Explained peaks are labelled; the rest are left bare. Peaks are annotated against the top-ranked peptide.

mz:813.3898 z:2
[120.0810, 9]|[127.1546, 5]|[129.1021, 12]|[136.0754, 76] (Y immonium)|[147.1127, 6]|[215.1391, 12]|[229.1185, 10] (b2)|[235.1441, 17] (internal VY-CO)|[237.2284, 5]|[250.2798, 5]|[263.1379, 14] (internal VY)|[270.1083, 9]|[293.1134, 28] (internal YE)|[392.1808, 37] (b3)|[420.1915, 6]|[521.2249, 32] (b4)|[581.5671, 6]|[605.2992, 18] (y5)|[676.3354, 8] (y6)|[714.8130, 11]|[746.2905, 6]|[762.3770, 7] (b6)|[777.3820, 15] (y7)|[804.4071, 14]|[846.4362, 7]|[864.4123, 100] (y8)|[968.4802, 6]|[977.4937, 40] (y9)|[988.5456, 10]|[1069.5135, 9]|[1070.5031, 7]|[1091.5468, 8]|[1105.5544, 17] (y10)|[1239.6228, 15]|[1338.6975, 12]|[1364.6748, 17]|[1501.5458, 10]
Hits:
1) [Formyl]-TVYEQISTANTNTR (0.85)
Modifications: formylation on the N-terminus
Calculated monoisotopic mass: 1624.7693 Da
Mass error: -2.6 ppm
Bonds covered: 8 of 13
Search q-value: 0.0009
Organism: Flavobacterium johnsoniae
Precursor neutral mass: 1624.765 Da

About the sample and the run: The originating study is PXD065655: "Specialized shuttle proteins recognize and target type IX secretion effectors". Sample species: Flavobacterium johnsoniae. Conditions of this sample: strain: CJ1827 (streptomycin-resistant derivative of ATCC 17061); material: cell lysate; medium: Casitone Yeast Extract (CYE); extract: anti-GFP co-immunoprecipitation after DSSO cross-linking. Protease for the digest: trypsin. The instrument was Q Exactive Plus. These are deconvoluted peaks, so an ion of higher charge, the precursor included, can appear at its 1+ m/z.